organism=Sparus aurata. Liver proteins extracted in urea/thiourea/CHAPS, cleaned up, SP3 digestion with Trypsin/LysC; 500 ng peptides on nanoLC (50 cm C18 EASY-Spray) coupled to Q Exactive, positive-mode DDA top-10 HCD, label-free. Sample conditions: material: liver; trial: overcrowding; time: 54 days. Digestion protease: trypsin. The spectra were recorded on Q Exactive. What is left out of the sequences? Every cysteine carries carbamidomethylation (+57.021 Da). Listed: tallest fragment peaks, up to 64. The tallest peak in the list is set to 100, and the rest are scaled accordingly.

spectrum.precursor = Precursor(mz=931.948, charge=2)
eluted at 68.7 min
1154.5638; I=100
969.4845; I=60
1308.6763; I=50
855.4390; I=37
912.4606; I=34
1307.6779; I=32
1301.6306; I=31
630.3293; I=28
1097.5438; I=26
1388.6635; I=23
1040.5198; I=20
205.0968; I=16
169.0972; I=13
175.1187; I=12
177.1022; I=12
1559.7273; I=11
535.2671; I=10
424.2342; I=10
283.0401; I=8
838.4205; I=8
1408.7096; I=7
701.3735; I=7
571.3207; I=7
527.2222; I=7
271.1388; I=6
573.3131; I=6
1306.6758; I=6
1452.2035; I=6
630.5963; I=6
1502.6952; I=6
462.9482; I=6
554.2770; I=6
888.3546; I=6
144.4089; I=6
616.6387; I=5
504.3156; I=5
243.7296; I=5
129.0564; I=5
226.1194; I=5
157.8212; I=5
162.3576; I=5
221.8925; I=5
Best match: GFVGNSFGGAGGPGAGGNNIR
Est. probability: 0.99
Monoisotopic mass: 1861.8820 Da
Bond coverage: 15 of 20
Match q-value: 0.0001
Protein's organism: Sparus aurata
Annotation: 175.12: y(1)+, 177.10: a(2)+, 205.10: b(2)+, 226.12: int(PGA), 271.14: int(VGN), 573.31: y(5)+, 630.33: y(6)+, 701.37: y(7)+, 838.42: y(9)-NH3+, 855.44: y(9)+, 912.46: y(10)+, 969.48: y(11)+, 1040.52: y(12)+, 1097.54: y(13)+, 1154.56: y(14)+, 1301.63: y(15)+, 1388.66: y(16)+, 1502.70: y(17)+, 1559.73: y(18)+